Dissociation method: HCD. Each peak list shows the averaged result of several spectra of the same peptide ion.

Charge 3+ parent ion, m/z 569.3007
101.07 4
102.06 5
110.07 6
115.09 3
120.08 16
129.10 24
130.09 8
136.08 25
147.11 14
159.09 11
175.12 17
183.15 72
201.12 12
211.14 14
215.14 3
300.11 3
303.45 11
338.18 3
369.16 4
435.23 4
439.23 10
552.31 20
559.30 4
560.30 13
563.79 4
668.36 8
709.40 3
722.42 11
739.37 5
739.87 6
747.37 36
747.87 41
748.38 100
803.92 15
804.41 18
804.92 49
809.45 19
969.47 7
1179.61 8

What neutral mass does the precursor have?
1704.880 Da. Working: subtract the proton mass 1.00728 from the m/z, then multiply by 3.

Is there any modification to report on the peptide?
Yes, the following: carbamidomethylation on C3 and carbamidomethylation on C7.

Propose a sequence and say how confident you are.
PIC(+57.02)RPIC(+57.02)SGLLTYR (confidence 99%)

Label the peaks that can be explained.
y1 +R (175.12); y2 +Y (338.18); y3 +T (439.23); y4 +L (552.31); y6 +GL (722.42); y7 +S (809.45); y8 +C(+57.02) (969.47); y10 +PI (1179.61); y11++ +R (668.36); y12++ +C(+57.02) (748.38); y13++ +I (804.92); b2 +PI (211.14); y12-H2O++ (739.37); y12-NH3++ (739.87); a2 (183.15); int. LT (215.14); immonium Y (136.08)

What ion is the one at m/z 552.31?
m/z 552.31 is assigned as y4, that is, the last 4 residues (LTYR), charge 1+.